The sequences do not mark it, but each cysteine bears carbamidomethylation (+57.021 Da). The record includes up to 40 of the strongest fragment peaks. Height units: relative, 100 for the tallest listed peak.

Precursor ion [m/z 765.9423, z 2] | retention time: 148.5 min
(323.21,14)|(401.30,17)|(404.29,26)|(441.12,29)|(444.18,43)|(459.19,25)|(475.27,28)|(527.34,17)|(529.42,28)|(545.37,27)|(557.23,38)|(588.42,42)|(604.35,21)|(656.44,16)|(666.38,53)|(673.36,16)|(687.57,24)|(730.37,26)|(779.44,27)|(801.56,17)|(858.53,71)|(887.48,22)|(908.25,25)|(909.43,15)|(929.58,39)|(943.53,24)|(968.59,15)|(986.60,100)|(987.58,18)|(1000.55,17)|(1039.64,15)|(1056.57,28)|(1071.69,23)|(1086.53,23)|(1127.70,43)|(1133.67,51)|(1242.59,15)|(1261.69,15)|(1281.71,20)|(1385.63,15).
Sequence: GLVQFGAGNVLAGTVK
Conf.: very strong
Modified residues: none | Mass error: +8.8 ppm | Intensity explained: 60% | Cleavages seen: 10 of 15 | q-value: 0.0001 | Measured neutral mass: 1529.870 Da
Assigned peaks:
mz,ion
401.30,y8++
404.29,y4
475.27,y5
527.34,b5-H2O
545.37,b5
588.42,y6
656.44,b7-NH3
673.36,b7
687.57,y7
730.37,b8
801.56,y8
858.53,y9
929.58,y10
943.53,b10
968.59,y11-H2O
986.60,y11
987.58,y11 iso1
1039.64,b11-NH3
1056.57,b11
1127.70,b12
1133.67,y12
1261.69,y13

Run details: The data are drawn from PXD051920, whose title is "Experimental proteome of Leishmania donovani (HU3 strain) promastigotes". The sample comes from Leishmania donovani. Conditions of this sample: strain: HU3; material: promastigote cells; time: mid-logarithmic growth phase; medium: RPMI with 10% fetal bovine serum and hemin. Digestion protease: trypsin. Data acquired on LTQ Orbitrap Velos. Fragment masses are of low resolution, good to about 0.5 m/z.